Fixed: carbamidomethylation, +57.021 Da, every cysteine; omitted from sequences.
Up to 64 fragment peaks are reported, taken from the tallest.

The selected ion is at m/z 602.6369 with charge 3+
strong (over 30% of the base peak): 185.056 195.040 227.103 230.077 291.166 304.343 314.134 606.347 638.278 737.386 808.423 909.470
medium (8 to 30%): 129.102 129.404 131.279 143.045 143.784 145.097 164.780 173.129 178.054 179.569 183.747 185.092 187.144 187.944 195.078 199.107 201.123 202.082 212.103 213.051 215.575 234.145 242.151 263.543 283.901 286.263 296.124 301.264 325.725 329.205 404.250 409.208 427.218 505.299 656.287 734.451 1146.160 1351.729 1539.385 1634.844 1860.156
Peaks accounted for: y(2) +SK at 234.145 | y(3) +G at 291.166 | y(4) +L at 404.250 | y(5) +T at 505.299 | y(6) +T at 606.347 | y(7) +M at 737.386 | y(8) +A at 808.423 | y(9) +T at 909.470 | b(2) +DN at 230.077 | b(6) at 656.287 | y(1)-H2O at 129.102 | b(2)-NH3 at 213.051 | b(6)-H2O at 638.278 | a(2) at 202.082 | internal-SL-CO at 173.129 | internal-PE-CO at 199.107 | internal-SL at 201.123 | internal-NP at 212.103 | internal-PE at 227.103 | internal-IQ at 242.151 | internal-PES-H2O at 296.124 | internal-PES at 314.134 | internal-PESL at 427.218
Interpretation: DNPESLIQTAMTTLGSK
Match confidence: 0.99
PTMs: none | Precursor mass error: +0.7 ppm | Backbone bonds with an ion: 10 of 16 | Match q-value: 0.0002 | Precursor neutral mass: 1804.889 Da | Order taken from the database: D1-N2, P3-L6, I7-Q8, S16-K17

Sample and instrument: Digestion of the proteins employed trypsin. Recorded on Q Exactive.